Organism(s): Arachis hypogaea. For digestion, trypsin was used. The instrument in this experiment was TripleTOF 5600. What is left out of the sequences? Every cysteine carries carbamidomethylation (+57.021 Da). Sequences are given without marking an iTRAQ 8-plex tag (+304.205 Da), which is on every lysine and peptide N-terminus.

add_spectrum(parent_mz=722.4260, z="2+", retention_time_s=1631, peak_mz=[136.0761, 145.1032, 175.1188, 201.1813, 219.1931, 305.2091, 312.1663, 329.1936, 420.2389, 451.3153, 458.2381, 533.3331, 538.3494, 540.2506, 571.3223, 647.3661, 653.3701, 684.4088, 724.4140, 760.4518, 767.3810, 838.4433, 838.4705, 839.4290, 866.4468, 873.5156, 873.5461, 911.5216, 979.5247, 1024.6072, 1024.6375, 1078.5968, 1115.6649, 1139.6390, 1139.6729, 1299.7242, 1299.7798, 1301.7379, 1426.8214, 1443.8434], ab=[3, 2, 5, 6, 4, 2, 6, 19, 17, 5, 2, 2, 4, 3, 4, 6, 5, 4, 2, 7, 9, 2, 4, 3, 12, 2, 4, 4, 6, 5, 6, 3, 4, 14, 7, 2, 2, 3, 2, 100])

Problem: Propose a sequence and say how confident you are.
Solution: DLNLIIEPGR [0.99]

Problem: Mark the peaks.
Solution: 175.12: y1 | 312.17: y3-17 | 329.19: y3 | 420.24: b1 | 458.24: y4 | 533.33: b2 | 571.32: y5 | 647.37: b3 | 684.41: y6 | 760.45: b4 | 873.55: b5 | 911.52: y8 | 1024.61: y9 | 1115.66: b7 | 1443.84: prec

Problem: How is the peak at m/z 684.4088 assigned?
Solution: That peak, m/z 684.4088, is y6: the last 6 residues (IIEPGR), charge 1+.

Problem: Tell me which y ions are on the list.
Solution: y1, y3, y4, y5, y6, y8 and y9.

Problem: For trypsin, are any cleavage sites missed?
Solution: Count: 0.